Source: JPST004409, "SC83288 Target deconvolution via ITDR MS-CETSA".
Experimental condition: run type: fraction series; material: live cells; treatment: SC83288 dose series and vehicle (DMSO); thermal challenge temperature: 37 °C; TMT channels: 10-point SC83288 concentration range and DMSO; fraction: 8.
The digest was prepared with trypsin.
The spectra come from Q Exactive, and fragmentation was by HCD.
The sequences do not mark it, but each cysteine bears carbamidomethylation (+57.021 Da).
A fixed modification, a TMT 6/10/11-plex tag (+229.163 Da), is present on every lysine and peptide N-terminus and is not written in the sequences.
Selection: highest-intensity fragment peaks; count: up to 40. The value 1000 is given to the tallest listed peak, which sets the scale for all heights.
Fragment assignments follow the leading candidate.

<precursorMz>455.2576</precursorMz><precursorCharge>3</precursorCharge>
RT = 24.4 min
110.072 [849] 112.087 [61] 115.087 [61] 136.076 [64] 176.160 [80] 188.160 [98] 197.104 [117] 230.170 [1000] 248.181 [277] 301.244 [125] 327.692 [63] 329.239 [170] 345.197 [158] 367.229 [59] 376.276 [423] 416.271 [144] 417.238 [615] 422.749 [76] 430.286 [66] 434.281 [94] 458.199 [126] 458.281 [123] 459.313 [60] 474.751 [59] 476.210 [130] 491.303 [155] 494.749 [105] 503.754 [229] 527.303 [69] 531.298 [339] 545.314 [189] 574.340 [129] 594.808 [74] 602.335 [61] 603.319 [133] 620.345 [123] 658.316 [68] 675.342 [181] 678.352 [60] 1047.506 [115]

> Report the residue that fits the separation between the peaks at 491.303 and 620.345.
The gap equals 129.042 and corresponds to glutamate (E), which has a residue mass of 129.043.

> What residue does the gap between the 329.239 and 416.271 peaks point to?
The spacing comes out at 87.032. That corresponds to serine (S), residue mass 87.032.

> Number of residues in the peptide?
The peptide is 8 residues long.

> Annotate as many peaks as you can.
376.28  y1
491.30  y2
620.35  y3
417.24  y5++
474.75  y6++
329.24  b1
416.27  b2
531.30  b3
494.75  b7++
602.34  y3-H2O
603.32  y3-NH3
301.24  a1
458.20  int(N[+0.9840]GRE)
112.09  Imm-R-NH3
230.17  cleaved tag

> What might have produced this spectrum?
VSN[+0.9840]GREDK
Estimated confidence: secure, 99%

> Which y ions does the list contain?
y1, y2, y3, y5 and y6.

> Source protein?
S-antigen protein (PF10_0343, Q03400), residues 105 to 112.

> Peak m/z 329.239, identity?
The m/z 329.239 peak is b1, meaning the first residue (V), charge 1+.

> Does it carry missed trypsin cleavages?
1 left uncut: after R5.